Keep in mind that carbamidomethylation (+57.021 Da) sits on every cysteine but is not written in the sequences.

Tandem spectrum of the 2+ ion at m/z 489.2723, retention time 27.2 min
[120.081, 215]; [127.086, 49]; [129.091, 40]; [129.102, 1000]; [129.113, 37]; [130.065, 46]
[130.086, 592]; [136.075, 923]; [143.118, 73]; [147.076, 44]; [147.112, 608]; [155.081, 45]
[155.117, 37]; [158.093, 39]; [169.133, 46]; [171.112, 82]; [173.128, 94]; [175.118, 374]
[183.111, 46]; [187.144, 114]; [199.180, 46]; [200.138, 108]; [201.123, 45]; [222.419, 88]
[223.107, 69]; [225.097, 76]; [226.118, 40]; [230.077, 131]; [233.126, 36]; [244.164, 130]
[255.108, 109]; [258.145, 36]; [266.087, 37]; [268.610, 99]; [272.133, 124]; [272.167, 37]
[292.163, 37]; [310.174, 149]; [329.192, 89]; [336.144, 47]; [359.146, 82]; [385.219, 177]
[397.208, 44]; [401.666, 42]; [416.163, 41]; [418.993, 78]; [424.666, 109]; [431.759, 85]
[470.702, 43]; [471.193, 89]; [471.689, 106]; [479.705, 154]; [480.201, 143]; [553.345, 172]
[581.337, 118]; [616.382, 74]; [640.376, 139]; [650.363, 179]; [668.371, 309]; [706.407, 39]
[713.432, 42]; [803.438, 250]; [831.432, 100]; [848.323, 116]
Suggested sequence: DRIPVSYK
Est. probability: 99%
Other contenders: nothing close
Calculated monoisotopic mass: 976.5342 Da
Backbone bonds with an ion: 6 of 7
Protein: Mitochondrial inner membrane m-AAA protease component paraplegin (Spg7, Q3ULF4)
Organism: Mus musculus
Residues whose order the peaks leave open: P4-V5
Ion assignments: 129.102 y(1)-18; 129.113 R immonium; 130.086 y(1)-17; 136.075 Y immonium; 147.112 y(1); 233.126 b(4)-17(2+); 255.108 b(2)-17; 272.133 b(2); 292.163 y(2)-18; 310.174 y(2); 385.219 b(3); 397.208 y(3); 431.759 y(7)(2+); 553.345 a(5); 581.337 b(5); 640.376 a(6); 650.363 b(6)-18; 668.371 b(6); 706.407 y(6); 803.438 a(7); 831.432 b(7)

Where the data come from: Sample: Mus musculus. Experimental condition: material: male germ cells; fraction: fraction 3. Proteins were subjected to digestion with trypsin. Fragmentation by HCD; spectra measured on Q Exactive HF.